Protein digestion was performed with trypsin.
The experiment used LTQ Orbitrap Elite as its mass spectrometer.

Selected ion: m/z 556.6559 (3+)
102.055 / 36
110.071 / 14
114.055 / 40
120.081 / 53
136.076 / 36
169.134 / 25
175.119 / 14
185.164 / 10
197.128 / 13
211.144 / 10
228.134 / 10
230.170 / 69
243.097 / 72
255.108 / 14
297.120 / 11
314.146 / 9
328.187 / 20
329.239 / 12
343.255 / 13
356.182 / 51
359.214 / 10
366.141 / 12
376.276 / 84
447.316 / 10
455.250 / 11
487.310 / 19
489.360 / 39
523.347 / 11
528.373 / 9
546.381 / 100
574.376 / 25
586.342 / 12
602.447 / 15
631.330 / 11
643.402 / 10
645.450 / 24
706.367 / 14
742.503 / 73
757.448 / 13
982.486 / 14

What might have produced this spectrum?
- (ac)-AELVQGQSAPVGLK(tmt) - 99%

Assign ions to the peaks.
102.06 imm(E), 114.06 b1+, 169.13 int PV-CO, 197.13 int PV, 228.13 int VQ, 230.17 intact tag, 243.10 b2+, 314.15 int QGQ, 328.19 a3+, 356.18 b3+, 376.28 y1+, 455.25 b4+, 489.36 y2+, 528.37 y3-H2O+, 546.38 y3+, 645.45 y4+, 742.50 y5+

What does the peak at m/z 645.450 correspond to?
The peak at m/z 645.450 is y4+: the last 4 residues (VGLK), charge 1+.

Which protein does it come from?
Far upstream element binding protein 3 (Fubp3, G3V829), residues 2 to 15.

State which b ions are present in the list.
b1, b2, b3 and b4.